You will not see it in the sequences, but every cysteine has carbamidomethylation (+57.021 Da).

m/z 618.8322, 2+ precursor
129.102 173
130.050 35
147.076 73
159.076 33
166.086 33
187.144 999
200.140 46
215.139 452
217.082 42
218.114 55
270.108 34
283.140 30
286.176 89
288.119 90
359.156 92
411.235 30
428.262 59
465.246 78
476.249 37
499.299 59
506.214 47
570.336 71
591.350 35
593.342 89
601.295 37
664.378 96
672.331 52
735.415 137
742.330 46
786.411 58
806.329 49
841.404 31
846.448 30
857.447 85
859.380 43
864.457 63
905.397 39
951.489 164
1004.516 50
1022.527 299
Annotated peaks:
  159.076 int. AS
  166.086 y1
  187.144 a2
  200.140 int. AK
  215.139 b2
  217.082 int. SE
  270.108 int. ASE-H2O
  286.176 b3
  288.119 int. ASE
  359.156 int. ASEA
  428.262 int. KNGK
  465.246 y4
  476.249 y9 2+
  593.342 y5
  664.378 y6
  735.415 y7
  846.448 y8-H2O
  864.457 y8
  951.489 y9
  1004.516 y10-H2O
  1022.527 y10
Suggested sequence: TLASEAAKNGKF
Confidence in the match: 99%
Mods: none | Elemental formula: C54H89N15O18 | Calculated mass: 1235.6510 Da | Precursor mass error: -0.9 ppm | Backbone bonds with an ion: 8 of 11 | Source protein: Probable 3-ketoacyl-CoA thiolase (hadb-1, P34255) | Species: Caenorhabditis elegans | Cleavage: one end was not made by the enzyme

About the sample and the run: Species of origin: Caenorhabditis elegans. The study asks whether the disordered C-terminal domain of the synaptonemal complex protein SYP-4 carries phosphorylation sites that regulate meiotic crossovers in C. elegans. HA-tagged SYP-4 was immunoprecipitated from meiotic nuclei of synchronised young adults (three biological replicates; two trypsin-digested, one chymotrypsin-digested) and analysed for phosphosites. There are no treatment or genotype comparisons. Sample conditions: strain: syp-4::ha(ie29); gfp::cosa-1(meIs8); genotype: HA-tagged SYP-4, GFP-tagged COSA-1; material: meiotic nuclei from germline; time: young adult (48 hours after L1); medium: peptone-enriched nematode growth medium with E. coli OP50; treatment: bait: anti-HA antibody (SYP-4::HA); extract: anti-HA immunoprecipitation, in-gel digestion. Proteins were proteolysed with chymotrypsin.